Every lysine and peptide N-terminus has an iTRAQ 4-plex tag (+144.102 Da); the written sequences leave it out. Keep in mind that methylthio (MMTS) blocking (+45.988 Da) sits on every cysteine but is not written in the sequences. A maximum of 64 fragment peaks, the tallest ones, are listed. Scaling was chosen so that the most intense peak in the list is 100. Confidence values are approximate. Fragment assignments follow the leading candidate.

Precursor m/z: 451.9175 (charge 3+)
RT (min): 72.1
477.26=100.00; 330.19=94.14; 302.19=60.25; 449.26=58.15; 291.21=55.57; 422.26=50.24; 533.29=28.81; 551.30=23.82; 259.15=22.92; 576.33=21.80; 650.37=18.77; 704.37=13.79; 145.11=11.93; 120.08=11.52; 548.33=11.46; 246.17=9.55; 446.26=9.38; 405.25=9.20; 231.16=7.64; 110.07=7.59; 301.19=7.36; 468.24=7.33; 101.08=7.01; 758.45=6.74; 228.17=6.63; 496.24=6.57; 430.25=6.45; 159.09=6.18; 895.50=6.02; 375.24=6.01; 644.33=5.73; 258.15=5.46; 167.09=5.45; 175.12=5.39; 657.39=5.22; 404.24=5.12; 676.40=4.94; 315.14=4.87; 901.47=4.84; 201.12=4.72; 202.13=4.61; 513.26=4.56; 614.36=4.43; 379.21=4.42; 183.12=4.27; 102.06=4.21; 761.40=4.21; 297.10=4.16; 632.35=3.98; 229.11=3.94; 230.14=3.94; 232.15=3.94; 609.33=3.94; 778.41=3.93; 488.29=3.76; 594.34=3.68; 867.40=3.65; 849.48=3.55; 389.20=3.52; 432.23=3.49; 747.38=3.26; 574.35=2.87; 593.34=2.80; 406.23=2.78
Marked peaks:
| m/z | ion |
|---|---|
| 120.08 | F immonium |
| 145.11 | intact tag |
| 202.13 | b1 |
| 259.15 | b2 |
| 291.21 | y1 |
| 302.19 | a3 |
| 330.19 | b3 |
| 404.24 | y2-H2O |
| 422.26 | y2 |
| 430.25 | y6-H2O++ |
| 449.26 | a4 |
| 477.26 | b4 |
| 533.29 | y3-H2O |
| 548.33 | a5 |
| 551.30 | y3 |
| 576.33 | b5 |
| 650.37 | y4 |
| 761.40 | y5-NH3 |
Shortlist: {"GGAFVQVEMK": "99%"}
Molecular formula: C55[13C]6H100N14[15N]2O16S | Precursor error: -4.4 ppm | Share of listed intensity explained: 71% | Backbone bonds with an ion: 9 of 9 | Organism: Acidithiobacillus ferrooxidans | Neutral mass: 1352.731 Da | Stretches of unproven order: none

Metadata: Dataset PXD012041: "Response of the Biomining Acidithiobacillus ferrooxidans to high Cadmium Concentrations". organism=Acidithiobacillus ferrooxidans ATCC 53993. Conditions of this sample: strain: ATCC 53993; material: cells; itraq mix: control (114), adapted to 100 mM CdSO4 (115), 60 min shock in 75 mM CdSO4 (116). The peptides come from proteins digested with trypsin. The mass spectrometer used for acquisition was TripleTOF 5600.